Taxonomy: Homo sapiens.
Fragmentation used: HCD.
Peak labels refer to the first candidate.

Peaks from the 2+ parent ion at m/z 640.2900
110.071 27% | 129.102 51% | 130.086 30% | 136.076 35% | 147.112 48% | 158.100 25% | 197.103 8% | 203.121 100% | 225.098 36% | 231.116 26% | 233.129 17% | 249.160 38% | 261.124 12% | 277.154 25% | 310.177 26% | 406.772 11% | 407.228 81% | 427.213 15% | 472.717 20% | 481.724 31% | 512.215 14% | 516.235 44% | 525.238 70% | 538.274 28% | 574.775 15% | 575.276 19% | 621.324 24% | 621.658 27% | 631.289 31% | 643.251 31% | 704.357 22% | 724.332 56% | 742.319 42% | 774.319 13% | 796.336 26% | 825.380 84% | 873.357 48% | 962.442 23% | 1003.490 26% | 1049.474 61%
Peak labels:
110.071 → imm H
129.102 → y1-H2O+
130.086 → y1-NH3+
136.076 → imm Y
147.112 → y1+
197.103 → internal SH-CO
203.121 → a2+
225.098 → internal SH
231.116 → b2+
233.129 → internal PY-CO
261.124 → internal PY
310.177 → y2+
407.228 → y3+
472.717 → y8-H2O++
481.724 → y8++
516.235 → y9-H2O++
525.238 → y9++
538.274 → y4+
574.775 → y10++
575.276 → y10++ isotope
631.289 → precursor-H2O++
724.332 → y6+
742.319 → b7+
825.380 → y7+
873.357 → b8+
962.442 → y8+
1049.474 → y9+
Likeliest peptide: MVSHTGEMPYK
Assignment confidence: 99%
Next best: none found
Formula: C55H86N14O17S2; Calculated mass: 1278.5737 Da; Bonds covered: 9 of 10; Organism: Homo sapiens; Observed mass: 1278.565 Da